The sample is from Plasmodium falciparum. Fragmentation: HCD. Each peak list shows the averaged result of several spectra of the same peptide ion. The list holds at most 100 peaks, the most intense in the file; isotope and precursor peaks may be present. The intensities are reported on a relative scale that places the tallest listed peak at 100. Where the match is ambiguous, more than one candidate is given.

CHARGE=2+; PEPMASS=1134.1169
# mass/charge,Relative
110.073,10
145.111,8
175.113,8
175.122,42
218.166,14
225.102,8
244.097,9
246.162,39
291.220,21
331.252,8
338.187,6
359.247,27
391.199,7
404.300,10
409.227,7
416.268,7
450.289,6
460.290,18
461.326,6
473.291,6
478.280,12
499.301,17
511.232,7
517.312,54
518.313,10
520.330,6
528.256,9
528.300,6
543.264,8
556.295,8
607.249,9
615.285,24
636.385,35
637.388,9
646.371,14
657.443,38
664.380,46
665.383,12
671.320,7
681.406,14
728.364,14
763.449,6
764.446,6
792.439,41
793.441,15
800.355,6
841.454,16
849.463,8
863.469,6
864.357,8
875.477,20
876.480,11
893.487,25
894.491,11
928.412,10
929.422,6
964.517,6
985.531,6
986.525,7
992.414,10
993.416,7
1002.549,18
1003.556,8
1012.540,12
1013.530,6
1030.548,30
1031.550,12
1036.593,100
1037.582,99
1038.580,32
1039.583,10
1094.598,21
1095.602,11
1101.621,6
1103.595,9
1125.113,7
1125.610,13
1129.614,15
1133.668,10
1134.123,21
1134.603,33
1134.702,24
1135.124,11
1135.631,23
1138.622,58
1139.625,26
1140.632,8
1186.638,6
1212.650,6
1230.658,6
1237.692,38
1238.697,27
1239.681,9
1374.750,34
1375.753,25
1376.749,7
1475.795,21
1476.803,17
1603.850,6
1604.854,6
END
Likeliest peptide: (itraq4)-TITGFQTHVTPVLLSHTDR
Match confidence: firm
Runners-up: -
Cleavages seen: 16 of 18; Residues whose order the peaks leave open: P11-V12, T17-D18
Interpreted peaks: 110.07 = immonium H, 145.11 = whole tag, 175.12 = y1+, 218.17 = a1+, 225.10 = internal SH, 246.16 = b1+, 331.25 = a2+, 338.19 = internal THV, 359.25 = b2+, 391.20 = y3+, 460.29 = b3+, 499.30 = b4-H2O+, 511.23 = y4-NH3+, 517.31 = b4+, 518.31 = b4+ iso1, 528.26 = y4+, 615.29 = y5+, 636.39 = a5+, 637.39 = a5+ iso1, 646.37 = b5-H2O+, 664.38 = b5+, 665.38 = b5+ iso1, 728.36 = y6+, 764.45 = a6+, 792.44 = b6+, 793.44 = b6+ iso1, 841.45 = y7+, 875.48 = b7-H2O+, 876.48 = b7-H2O+ iso1, 893.49 = b7+, 894.49 = b7+ iso1, 1002.55 = y18-H2O++, 1012.54 = b8-H2O+, 1013.53 = b8-NH3+, 1030.55 = b8+, 1031.55 = b8+ iso1, 1037.58 = y9+, 1038.58 = y9+ iso1, 1039.58 = y9+ iso2, 1101.62 = a9+, 1125.11 = precursor-H2O++, 1125.61 = precursor-NH3++, 1129.61 = b9+, 1134.12 = precursor++, 1138.62 = y10+, 1139.63 = y10+ iso1, 1140.63 = y10+ iso2, 1212.65 = b10-H2O+, 1230.66 = b10+, 1237.69 = y11+, 1238.70 = y11+ iso1, 1239.68 = y11+ iso2, 1374.75 = y12+, 1375.75 = y12+ iso1, 1376.75 = y12+ iso2, 1475.80 = y13+, 1476.80 = y13+ iso1, 1603.85 = y14+, 1604.85 = y14+ iso1